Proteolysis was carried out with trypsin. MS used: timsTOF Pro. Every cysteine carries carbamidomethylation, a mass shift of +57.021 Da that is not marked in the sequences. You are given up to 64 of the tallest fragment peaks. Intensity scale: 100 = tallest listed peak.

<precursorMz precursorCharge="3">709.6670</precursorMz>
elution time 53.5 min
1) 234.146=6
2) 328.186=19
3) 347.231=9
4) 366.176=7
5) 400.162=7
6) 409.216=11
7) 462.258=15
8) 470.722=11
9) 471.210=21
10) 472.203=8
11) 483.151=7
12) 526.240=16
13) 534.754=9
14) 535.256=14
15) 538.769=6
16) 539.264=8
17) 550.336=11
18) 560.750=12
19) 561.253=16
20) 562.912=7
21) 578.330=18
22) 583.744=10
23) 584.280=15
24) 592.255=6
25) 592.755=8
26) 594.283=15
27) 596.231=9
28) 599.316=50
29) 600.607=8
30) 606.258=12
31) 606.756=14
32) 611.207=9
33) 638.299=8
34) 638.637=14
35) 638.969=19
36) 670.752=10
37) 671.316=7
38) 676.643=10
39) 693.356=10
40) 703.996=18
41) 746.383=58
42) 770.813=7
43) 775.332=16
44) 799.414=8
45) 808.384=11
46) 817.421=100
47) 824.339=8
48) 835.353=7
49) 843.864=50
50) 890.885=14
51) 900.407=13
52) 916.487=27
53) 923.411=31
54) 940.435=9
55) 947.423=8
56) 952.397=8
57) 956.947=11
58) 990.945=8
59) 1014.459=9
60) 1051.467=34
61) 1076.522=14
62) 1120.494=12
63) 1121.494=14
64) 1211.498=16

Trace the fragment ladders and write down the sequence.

Precursor: m/z 709.6670; charge: 3+; neutral mass: 2125.979 Da.

y series, reading in from the C-terminus, initial value water plus a proton (19.018):
y2 234.146: +215.128 = perhaps K + S (order unknown)
y3 347.231: +113.085 = L/I
y4 462.258: +115.027 = D
y5 599.316: +137.058 = H
y6 746.383: +147.067 = F
y7 817.421: +71.038 = A
y8 916.487: +99.066 = V
y9 1076.522: +160.035 = C(+57.02)
MH+ exceeds the last y ion by 1050.46, corresponding to unidentified residues

b series, reading in from the N-terminus, initial value a proton (1.007):
b? 328.186: +327.179 = unidentified residues
b? 578.330: +250.144 = perhaps H + L/I (order unknown)
b? 693.356: +115.026 = D
b? 808.384: +115.028 = D
b? 923.411: +115.027 = D
b? 1051.467: +128.056 = Q
b? 1211.498: +160.031 = C(+57.02)

From these steps alone: [327.179 Da][250.144 Da]DDDQCVAFHDL[215.128 Da]. Each L may be isoleucine.

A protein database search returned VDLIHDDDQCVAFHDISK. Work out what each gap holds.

327.179 = VDL (calculated 327.179)
250.144 = IH (calculated 250.143)
215.128 = SK (calculated 215.127)
Calculated mass 2125.974 Da; observed 2125.979 Da.

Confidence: 0.99
Annotated peaks:
817.421	y7
746.383	y6
599.316	y5
843.864	y14^2
1051.467	b9
923.411	b8
916.487	y8
638.969	y16^3 iso2
328.186	b3
703.996	precursor-NH3^3
578.330	b5
526.240	b9^2
1211.498	b10
775.332	y13^2
462.258	y4
594.283	y10-NH3^2
890.885	b15^2
638.637	y16^3 iso1
1076.522	y9
606.756	b10^2 iso1
900.407	y15^2
606.258	b10^2
550.336	a5
409.216	y7^2
808.384	b7
956.947	y16^2
693.356	b6
676.643	y17^3
347.231	y3
1014.459	y17^2
990.945	b17^2
638.299	y16^3
600.607	y15^3
947.423	b16^2
799.414	y7-H2O
366.176	IHD internal
400.162	FHD internal
483.151	HDDD internal
835.353	y14-NH3^2
538.769	y9^2
234.146	y2